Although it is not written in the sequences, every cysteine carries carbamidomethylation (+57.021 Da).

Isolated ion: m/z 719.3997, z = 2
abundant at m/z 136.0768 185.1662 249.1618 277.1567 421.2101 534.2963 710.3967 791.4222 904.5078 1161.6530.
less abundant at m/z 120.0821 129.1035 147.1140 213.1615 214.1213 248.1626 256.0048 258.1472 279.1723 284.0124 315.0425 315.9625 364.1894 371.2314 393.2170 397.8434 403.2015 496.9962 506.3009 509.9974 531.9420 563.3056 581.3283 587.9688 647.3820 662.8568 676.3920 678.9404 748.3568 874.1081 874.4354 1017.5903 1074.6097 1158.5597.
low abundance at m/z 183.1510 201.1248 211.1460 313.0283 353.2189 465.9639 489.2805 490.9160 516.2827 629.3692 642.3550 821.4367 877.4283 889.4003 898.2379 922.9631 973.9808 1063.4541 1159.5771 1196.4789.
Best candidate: IYSGILN(deam)LSDITK (secure)
Molecular formula: C65H108N14O22
Monoisotopic mass: 1436.7763 Da
Share of listed intensity explained: 72%
Organism: Homo sapiens
Residues the ladder does not order: S9-I11
Ions assigned: 129.10 y1-18 | 136.08 imm(Y) | 147.11 y1 | 201.12 int LS | 248.16 y2 | 249.16 a2 | 258.15 int SGI | 277.16 b2 | 364.19 b3 | 371.23 int SGIL | 393.22 a4 | 403.20 b4-18 | 421.21 b4 | 506.30 a5 | 516.28 b5-18 | 534.30 b5 | 563.31 y5 | 581.33 y11(2+) | 629.37 b6-18 | 647.38 b6 | 662.86 y12(2+) | 676.39 y6 | 710.40 precursor-18(2+) | 791.42 y7 | 904.51 y8 | 1017.59 y9 | 1074.61 y10 | 1161.65 y11

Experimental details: This sample is of Homo sapiens origin. Enzymatic digestion was performed using trypsin. Fragment ions were generated by HCD.